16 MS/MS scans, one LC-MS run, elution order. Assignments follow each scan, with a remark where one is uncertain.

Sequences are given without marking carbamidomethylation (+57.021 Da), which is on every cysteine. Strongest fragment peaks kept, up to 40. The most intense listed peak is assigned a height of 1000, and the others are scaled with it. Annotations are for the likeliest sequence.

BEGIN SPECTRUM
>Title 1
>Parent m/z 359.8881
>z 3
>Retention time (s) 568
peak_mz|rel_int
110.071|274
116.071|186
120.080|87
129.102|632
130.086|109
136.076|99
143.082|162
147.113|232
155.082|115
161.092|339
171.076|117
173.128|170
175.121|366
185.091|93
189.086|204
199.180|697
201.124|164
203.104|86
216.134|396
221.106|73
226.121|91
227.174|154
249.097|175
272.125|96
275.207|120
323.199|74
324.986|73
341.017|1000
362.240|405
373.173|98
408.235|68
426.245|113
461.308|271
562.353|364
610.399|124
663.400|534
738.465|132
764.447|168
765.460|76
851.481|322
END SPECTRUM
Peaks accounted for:
147.11 y1
275.21 y2
362.24 y3
461.31 y4
562.35 y5
663.40 y6
764.45 y7
851.48 y8
426.25 y8++
227.17 b2
129.10 y1-H2O
130.09 y1-NH3
323.20 y6-H2O++
199.18 a2
Best match: IISTTTVSKK (confidence 0.99)
Protein: KRT4 protein (KRT4, A4IFP2)
Position in protein: 537-546

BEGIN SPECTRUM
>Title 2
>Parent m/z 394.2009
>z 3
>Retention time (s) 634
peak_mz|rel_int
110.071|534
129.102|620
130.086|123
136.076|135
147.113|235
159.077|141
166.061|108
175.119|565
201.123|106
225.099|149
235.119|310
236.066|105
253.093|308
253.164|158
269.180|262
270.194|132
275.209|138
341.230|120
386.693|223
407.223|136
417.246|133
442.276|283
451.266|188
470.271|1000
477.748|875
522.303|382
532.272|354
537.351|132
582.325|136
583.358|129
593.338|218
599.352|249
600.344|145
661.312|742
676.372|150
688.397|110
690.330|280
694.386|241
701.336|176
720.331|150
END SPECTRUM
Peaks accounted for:
175.12 y1
451.27 y3
522.30 y4
593.34 y5
694.39 y6
253.09 b2
270.19 y2-H2O
676.37 y6-H2O
407.22 y7-H2O++
225.10 a2
110.07 immonium H
136.08 immonium Y
Best match: DHPHTAAYLR (confidence 0.99)
Protein: Putative peptidyl-tRNA hydrolase PTRHD1 (PTRHD1, Q3SZ85)
Position in protein: 64-73

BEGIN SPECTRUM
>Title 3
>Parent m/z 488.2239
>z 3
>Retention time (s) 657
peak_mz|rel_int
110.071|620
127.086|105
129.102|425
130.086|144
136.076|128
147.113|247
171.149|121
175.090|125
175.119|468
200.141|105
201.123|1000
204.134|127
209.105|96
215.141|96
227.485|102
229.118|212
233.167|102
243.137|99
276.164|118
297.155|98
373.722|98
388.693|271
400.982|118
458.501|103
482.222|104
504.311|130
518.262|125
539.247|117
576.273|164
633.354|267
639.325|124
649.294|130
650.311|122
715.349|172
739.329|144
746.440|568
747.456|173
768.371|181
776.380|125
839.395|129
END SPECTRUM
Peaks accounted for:
175.12 y1
576.27 y5
739.33 y6
482.22 y8++
110.07 immonium H
136.08 immonium Y
Best match: QELESHYGQTDR (confidence 0.90)
Protein: Repetin (RPTN, A0A3Q1M4I0)
Position in protein: 282-293

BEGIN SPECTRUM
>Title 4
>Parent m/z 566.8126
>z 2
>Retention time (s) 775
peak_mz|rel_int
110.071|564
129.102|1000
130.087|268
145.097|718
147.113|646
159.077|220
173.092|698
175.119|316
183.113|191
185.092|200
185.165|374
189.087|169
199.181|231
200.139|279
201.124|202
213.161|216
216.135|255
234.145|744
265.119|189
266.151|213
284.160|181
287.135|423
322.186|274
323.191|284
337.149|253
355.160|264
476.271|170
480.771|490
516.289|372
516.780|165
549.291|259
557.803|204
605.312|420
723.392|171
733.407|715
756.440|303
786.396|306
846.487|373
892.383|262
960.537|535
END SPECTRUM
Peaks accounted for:
147.11 y1
234.15 y2
476.27 y4
605.31 y5
733.41 y6
846.49 y7
960.54 y8
480.77 y8++
516.29 y9++
173.09 b2
287.14 b3
786.40 b7
129.10 y1-H2O
130.09 y1-NH3
216.14 y2-H2O
145.10 a2
557.80 prec-H2O++
183.11 int IS-H2O
201.12 int IS
Best match: TANLKEEISK (confidence 0.99)
Protein: C-1-tetrahydrofolate synthase, cytoplasmic (MTHFD1, A4FUD0)
Position in protein: 199-208

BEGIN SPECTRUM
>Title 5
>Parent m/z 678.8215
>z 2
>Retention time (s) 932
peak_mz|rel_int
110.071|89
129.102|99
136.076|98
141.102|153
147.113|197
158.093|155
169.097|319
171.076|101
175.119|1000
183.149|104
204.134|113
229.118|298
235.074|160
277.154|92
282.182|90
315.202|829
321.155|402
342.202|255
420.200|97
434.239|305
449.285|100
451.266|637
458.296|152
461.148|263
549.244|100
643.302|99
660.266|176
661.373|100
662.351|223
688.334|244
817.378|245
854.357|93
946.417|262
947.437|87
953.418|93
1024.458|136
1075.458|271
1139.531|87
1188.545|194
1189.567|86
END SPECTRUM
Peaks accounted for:
175.12 y1
688.33 y8
817.38 y9
946.42 y10
1075.46 y11
1188.55 y12
643.30 y13++
169.10 b2
282.18 b3
158.09 y1-NH3
141.10 a2
Best match: APLEEEGAAAGADR (confidence 0.99)
Protein: Tankyrase 1 binding protein 1 (TNKS1BP1, A0A3Q1N4H7)
Position in protein: 1537-1550

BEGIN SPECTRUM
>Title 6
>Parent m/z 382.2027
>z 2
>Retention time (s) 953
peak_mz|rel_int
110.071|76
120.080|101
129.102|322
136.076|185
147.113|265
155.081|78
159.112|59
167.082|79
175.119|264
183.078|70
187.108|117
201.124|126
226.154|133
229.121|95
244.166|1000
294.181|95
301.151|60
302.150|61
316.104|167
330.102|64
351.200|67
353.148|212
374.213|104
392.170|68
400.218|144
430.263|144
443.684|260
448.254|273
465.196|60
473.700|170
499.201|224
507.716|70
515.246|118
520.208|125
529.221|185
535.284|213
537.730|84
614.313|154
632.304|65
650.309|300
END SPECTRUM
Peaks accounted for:
147.11 y1
294.18 y2
351.20 y3
448.25 y4
535.28 y5
650.31 y6
229.12 b2
129.10 y1-H2O
632.30 y6-H2O
201.12 a2
302.15 int PGF
120.08 immonium F
Best match: IDSPGFK (confidence 0.99)
Protein: Zona occludens protein 1 (TJP1, A0AAA9S4Y0)
Position in protein: 1002-1008

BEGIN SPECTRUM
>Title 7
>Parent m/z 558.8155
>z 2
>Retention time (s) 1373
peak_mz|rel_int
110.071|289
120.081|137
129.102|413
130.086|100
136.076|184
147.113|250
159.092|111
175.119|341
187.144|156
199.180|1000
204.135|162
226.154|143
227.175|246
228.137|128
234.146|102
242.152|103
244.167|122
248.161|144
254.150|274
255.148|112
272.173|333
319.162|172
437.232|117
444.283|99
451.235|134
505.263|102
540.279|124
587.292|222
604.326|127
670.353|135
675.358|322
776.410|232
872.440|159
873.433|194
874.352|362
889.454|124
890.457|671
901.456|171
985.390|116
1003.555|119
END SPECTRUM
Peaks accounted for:
147.11 y1
248.16 y2
604.33 y5
675.36 y6
776.41 y7
890.46 y8
1003.56 y9
227.18 b2
129.10 y1-H2O
130.09 y1-NH3
587.29 y5-NH3
872.44 y8-H2O
873.43 y8-NH3
199.18 a2
Best match: LLNTANLETK (confidence 0.99)

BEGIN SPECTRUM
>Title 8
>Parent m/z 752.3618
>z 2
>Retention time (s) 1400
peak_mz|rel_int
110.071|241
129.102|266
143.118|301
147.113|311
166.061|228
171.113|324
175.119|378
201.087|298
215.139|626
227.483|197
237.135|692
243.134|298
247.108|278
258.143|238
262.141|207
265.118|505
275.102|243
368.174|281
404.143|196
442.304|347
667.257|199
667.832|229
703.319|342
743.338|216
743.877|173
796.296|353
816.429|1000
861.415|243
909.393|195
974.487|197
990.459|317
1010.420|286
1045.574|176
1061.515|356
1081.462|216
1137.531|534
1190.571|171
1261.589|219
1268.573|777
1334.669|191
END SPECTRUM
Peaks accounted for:
147.11 y1
974.49 y8
1061.52 y9
1190.57 y10
1261.59 y11
243.13 b2
129.10 y1-H2O
258.14 y2-H2O
215.14 a2
Best match: ELAESENDLVQEK (confidence 0.90)

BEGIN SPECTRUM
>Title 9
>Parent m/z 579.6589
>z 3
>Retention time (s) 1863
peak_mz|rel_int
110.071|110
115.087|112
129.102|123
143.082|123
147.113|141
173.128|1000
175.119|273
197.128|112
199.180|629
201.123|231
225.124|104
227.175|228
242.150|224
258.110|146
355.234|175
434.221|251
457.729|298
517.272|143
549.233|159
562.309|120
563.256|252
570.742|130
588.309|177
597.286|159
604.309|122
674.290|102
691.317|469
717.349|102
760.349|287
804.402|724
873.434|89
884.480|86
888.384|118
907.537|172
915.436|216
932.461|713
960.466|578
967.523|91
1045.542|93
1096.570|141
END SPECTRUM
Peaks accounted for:
175.12 y1
517.27 y5
588.31 y6
717.35 y7
227.18 b2
907.54 b9
199.18 a2
Best match: LLLRPGEGALEAGTPSR (confidence 0.90)
Protein: TNF receptor-associated factor (TRAF2, E1B9D9)
Position in protein: 263-279
Another precursor seems to contribute: LLQLQEQMR [z=2] - b3 355.23, y4 563.26, y5 691.32, y6 804.40, y7 932.46, y8 1045.54

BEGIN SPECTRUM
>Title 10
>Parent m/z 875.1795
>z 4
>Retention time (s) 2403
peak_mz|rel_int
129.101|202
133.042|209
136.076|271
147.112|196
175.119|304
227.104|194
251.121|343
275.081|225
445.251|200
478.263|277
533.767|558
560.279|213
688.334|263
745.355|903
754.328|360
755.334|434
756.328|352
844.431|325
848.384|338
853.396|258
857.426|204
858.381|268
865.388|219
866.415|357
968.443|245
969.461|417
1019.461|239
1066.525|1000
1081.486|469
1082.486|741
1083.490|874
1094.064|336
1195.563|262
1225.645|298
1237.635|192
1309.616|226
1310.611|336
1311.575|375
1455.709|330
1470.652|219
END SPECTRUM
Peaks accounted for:
175.12 y1
445.25 y4
560.28 y5
688.33 y7
745.36 y8
844.43 y9
1455.71 y16
1094.06 y23++
865.39 b7
1019.46 b9
1311.58 b11
133.04 immonium C(cam)
136.08 immonium Y
Best match: KCFSIDNPGYEPEVVAVHPGGETVAVGGADGNVR (confidence 0.90)
Protein: WD repeat-containing protein 1 (WDR1, Q2KJH4)
Position in protein: 437-470

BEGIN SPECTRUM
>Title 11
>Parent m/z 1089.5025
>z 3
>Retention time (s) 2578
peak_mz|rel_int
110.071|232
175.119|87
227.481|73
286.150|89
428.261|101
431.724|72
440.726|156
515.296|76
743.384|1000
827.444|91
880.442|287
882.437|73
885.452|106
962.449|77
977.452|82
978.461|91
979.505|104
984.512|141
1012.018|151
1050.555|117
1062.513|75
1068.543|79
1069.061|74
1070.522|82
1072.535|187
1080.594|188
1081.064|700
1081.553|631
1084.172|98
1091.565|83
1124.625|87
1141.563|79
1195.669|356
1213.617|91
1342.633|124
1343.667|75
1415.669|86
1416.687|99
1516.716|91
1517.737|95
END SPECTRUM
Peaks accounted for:
175.12 y1
428.26 y4
515.30 y5
743.38 y7
880.44 y8
440.73 y8++
979.51 y9
1050.56 y10
1213.62 y11
1415.67 y13
1516.72 y14
286.15 b2
827.44 b7
1070.52 b9
1141.56 b10
1342.63 b12
431.72 y8-H2O++
110.07 immonium H
Best match: ERPISMINEASNYNMTSDYAVHPMSPVGR (confidence 0.99)
Protein: Pleckstrin homology domain containing A5 (PLEKHA5, A0A3Q1MKS3)
Position in protein: 8-36

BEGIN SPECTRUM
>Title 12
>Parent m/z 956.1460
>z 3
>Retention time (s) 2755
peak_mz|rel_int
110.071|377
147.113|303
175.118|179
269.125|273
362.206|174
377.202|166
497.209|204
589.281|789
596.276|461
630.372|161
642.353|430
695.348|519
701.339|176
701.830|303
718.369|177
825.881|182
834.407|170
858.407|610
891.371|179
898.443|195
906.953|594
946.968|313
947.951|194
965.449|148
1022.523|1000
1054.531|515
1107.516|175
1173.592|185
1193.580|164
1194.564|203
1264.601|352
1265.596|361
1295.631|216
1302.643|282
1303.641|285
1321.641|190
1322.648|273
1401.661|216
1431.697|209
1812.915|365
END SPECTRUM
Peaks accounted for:
147.11 y1
630.37 y5
1173.59 y9
1302.64 y10
1431.70 y11
1812.92 y15
906.95 y15++
497.21 b5
596.28 b6
695.35 b7
858.41 b8
1054.53 b10
1322.65 b13
718.37 b14++
898.44 y15-NH3++
269.13 int PGN
362.21 int VVY
110.07 immonium H
1303.64 y10 M+1
Best match: NSASHVVYPVPGNLEEEEWVRPVMK (confidence 0.90)
Protein: SWI/SNF related, matrix associated, actin dependent regulator of chromatin subfamily c member 2 (SMARCC2, F1N4N6)
Position in protein: 172-196

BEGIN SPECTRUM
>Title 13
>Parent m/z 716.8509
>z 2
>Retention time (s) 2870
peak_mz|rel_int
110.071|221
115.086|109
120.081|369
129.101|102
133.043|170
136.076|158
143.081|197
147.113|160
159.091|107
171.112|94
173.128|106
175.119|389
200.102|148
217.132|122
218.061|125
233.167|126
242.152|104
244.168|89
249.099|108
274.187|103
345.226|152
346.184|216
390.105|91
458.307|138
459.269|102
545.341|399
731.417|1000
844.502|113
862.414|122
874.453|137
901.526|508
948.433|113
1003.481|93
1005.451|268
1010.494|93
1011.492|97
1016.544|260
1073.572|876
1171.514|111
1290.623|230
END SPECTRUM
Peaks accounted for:
175.12 y1
274.19 y2
345.23 y3
458.31 y4
545.34 y5
731.42 y6
844.50 y7
901.53 y8
1016.54 y9
1073.57 y10
1290.62 y12
143.08 b2
200.10 b3
115.09 a2
171.11 int GI
390.11 int GCGD
133.04 immonium C(cam)
159.09 immonium W
Best match: AAGCGDGIWSLAVR (confidence 0.99)
Protein: Sad1 and UNC84 domain containing 1 (SUN1, A0AAA9TPL0)
Position in protein: 208-221
Another precursor seems to contribute: LQSSSASYGGGFGGGSCQLGGGR [z=3] - b2 242.15, y4 346.18, y5 459.27, y10 948.43, y11 1005.45

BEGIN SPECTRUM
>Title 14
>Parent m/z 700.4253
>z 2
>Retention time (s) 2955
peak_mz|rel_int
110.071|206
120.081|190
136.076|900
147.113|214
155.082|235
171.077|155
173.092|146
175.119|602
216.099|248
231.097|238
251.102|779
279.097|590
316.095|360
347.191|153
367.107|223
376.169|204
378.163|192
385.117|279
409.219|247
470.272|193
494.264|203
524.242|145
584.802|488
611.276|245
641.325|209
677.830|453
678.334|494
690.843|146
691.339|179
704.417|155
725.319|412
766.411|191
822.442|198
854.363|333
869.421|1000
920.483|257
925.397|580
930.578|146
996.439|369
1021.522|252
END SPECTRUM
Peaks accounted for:
175.12 y1
930.58 y8
470.27 b4
136.08 immonium Y
Best match: VRVDLLPLYVGR (confidence 0.90)
Protein: Protein-glutamine gamma-glutamyltransferase 2 (TGM2, P51176)
Position in protein: 650-661

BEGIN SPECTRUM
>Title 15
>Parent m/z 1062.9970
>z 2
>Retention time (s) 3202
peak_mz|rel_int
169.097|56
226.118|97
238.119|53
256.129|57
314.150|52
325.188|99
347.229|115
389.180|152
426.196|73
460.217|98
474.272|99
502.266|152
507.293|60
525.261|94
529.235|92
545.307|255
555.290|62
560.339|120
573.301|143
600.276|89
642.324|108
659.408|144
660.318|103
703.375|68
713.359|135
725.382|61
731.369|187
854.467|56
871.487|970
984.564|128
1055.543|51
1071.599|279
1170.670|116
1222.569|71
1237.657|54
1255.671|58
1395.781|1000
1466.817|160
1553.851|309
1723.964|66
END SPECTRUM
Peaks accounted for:
1222.57 y10
Best match: QMDSVTQLYTMTSSLEYK (confidence 0.60)
Another precursor seems to contribute: APSFGISAPQVSIPDVNVSLK [z=2] - b2 169.10, b3 256.13, y3 347.23, b5 460.22, y5 560.34, b6 573.30, y6 659.41, b8 731.37, y8 871.49, y10 1071.60, y11 1170.67, b13 1255.67, y13 1395.78, y14 1466.82, y15 1553.85, y17 1723.96

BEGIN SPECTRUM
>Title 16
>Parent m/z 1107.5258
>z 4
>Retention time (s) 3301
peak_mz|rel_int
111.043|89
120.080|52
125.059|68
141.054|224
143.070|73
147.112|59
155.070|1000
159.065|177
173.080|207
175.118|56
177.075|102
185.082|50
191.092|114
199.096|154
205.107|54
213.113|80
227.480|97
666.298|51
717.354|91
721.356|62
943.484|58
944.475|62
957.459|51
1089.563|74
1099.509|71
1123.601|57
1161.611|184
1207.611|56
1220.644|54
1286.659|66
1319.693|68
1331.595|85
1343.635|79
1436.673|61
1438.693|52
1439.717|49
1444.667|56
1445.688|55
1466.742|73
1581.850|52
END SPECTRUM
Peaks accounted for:
147.11 y1
717.35 y6
1099.51 y9
1331.60 y11
666.30 y11++
1444.67 y12
721.36 b7
1319.69 b12
1466.74 b13
957.46 b24+++
120.08 immonium F
Best match: AAEQAHLWAELVFLYDKYEEYDNAIITMMNHPTDAWK (confidence 0.90)
Protein: Clathrin heavy chain 1 (CLTC, P49951)
Position in protein: 1351-1387

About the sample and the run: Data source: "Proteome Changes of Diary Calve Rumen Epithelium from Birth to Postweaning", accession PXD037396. Species: Bos taurus. Experimental condition: strain: Holstein; material: rumen epithelium. Proteolysis was carried out with trypsin. Measured on Q Exactive HF (HCD).